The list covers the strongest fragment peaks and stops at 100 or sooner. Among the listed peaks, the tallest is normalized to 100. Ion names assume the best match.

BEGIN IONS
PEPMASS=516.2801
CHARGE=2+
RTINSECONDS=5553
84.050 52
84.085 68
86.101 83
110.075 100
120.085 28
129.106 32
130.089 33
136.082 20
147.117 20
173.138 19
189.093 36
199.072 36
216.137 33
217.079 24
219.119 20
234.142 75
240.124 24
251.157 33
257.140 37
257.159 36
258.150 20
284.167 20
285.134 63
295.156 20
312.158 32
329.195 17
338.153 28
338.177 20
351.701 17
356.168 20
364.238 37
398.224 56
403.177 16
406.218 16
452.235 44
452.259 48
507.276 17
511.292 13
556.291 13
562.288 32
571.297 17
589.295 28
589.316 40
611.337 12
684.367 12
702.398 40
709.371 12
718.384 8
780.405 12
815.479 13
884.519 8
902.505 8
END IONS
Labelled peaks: 199.072 b2-H2O, 216.137 y2-H2O, 217.079 b2, 234.142 y2, 295.156 y5++, 312.158 b3-H2O, 351.701 y6++, 364.238 internal LIH, 452.259 y4, 507.276 precursor-H2O++, 562.288 b5-H2O, 571.297 y5-H2O, 589.316 y5, 702.398 y6, 709.371 b6-H2O, 780.405 b7-H2O, 815.479 y7, 902.505 y8
Peptide call: ESLIHFASK
Confidence: 99%
Modified residues: none
Molecular formula: C47H74N12O14
Mass error: +0.9 ppm
Share of listed intensity explained: 33%
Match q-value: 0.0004
Protein match: DNA ligase (ligA, O25336)
Location: 427-435
Protein's organism: Helicobacter pylori

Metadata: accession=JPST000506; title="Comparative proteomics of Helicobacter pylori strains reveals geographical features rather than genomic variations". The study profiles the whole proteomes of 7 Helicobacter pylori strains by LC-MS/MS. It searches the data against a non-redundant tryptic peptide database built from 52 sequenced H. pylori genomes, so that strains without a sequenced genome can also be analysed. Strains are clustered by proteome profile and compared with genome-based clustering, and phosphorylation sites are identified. Recorded for this sample: organism: Helicobacter pylori. Enzyme used for proteolysis: trypsin.